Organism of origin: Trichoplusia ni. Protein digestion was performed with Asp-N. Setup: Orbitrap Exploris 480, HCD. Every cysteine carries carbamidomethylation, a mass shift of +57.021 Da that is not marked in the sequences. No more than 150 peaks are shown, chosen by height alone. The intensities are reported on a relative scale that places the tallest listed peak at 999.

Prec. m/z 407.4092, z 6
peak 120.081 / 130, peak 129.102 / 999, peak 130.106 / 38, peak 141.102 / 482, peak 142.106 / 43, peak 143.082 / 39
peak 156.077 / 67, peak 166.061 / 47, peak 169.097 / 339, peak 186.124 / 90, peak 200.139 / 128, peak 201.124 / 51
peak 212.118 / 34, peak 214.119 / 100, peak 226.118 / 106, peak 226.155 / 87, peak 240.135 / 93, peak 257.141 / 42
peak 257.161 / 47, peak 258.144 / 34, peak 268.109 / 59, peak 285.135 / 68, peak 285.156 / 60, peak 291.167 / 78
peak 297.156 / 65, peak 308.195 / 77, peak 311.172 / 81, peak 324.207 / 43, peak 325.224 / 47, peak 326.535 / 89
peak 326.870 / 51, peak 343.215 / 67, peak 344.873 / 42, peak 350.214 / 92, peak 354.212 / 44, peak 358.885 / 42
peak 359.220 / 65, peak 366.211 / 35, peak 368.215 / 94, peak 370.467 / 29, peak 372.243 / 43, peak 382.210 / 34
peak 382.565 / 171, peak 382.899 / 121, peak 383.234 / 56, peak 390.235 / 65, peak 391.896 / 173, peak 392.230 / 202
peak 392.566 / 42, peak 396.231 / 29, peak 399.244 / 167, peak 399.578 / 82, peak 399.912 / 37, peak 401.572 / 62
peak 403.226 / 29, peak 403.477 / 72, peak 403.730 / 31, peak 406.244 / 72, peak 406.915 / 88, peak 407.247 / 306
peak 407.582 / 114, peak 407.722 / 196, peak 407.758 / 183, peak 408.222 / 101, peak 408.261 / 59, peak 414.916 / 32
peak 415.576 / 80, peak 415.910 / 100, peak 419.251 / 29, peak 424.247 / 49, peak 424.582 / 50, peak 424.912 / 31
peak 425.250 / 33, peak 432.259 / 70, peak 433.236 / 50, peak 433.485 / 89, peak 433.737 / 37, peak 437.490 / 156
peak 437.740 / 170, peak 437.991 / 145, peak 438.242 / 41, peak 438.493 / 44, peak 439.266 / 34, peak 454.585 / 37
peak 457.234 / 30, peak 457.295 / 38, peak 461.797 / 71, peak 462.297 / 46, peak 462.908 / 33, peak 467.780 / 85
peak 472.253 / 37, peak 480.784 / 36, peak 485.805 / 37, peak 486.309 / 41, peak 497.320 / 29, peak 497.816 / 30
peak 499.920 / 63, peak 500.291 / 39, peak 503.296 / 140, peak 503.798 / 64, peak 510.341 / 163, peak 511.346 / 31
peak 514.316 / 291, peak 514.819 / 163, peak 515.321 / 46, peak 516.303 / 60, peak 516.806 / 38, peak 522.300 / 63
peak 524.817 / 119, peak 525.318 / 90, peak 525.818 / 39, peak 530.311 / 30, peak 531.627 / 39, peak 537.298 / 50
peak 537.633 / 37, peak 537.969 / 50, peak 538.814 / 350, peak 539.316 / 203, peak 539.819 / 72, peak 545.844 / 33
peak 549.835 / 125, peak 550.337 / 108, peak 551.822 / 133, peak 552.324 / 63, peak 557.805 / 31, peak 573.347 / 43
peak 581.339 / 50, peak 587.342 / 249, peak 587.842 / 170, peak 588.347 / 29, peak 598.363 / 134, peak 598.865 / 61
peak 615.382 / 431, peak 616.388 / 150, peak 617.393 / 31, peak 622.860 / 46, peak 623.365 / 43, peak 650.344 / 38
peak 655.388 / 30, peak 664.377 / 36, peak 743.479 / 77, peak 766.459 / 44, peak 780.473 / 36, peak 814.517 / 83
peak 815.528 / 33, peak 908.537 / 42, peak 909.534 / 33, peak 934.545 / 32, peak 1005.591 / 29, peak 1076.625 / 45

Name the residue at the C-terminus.
Serine, S.

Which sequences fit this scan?
APPQAKAAAKPAAAPAGGVAKPKVGKS, probability 99%

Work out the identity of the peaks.
a2+ (141.102) | y6+ (615.382) | b2+ (169.097) | y11++ (514.316) | b13++ (587.342) | b13+++ iso1 (392.230) | b13+++ (391.896) | b13++ iso1 (587.842) | y13+++ (399.244) | y11++ iso1 (514.819) | int(PKVGK) (510.341) | y6+ iso1 (616.388) | y13++ (598.363) | b12++ (551.822) | y12++ (549.835) | y12++ iso1 (550.337) | int(PAG) (226.118) | int(PAAAP) (408.222) | int(AAA) (214.119) | b14+++ iso1 (415.910) | b8++ (368.215) | int(PAA) (240.135) | b10++ (467.780) | y8+ (814.517) | y13+++ iso1 (399.578) | int(PAAA) (311.172) | b14+++ (415.576) | y3+ (291.167) | y7+ (743.479) | y6++ (308.195) | y11+++ (343.215) | int(PQA) (297.156) | y4+ (390.235) | b12++ iso1 (552.324) | y13++ iso1 (598.865) | b11++ (516.303) | int(AGGV) (285.156) | int(PKV) (325.224) | b14++ (622.860) | y11++ iso2 (515.321) | b14++ iso1 (623.365) | y7++ (372.243) | a2+ iso1 (142.106) | y10+++ (324.207) | b13+++ iso2 (392.566) | y10++ iso1 (486.309) | y9++ (457.295) | b11++ iso1 (516.806) | y10++ (485.805) | y13+++ iso2 (399.912) | b7+ (664.377) | int(PAGGV) (382.210) | int(PQAK) (425.250) | b10+ (934.545) | y6+ iso2 (617.393) | b9++ (403.730) | int(PKVGK) iso1 (511.346) | b13++ iso2 (588.347)

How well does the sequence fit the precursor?
Theoretical m/z = 407.4093, thus error = -0.3 ppm.

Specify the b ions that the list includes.
b2, b7, b8, b9, b10, b11, b12, b13 and b14.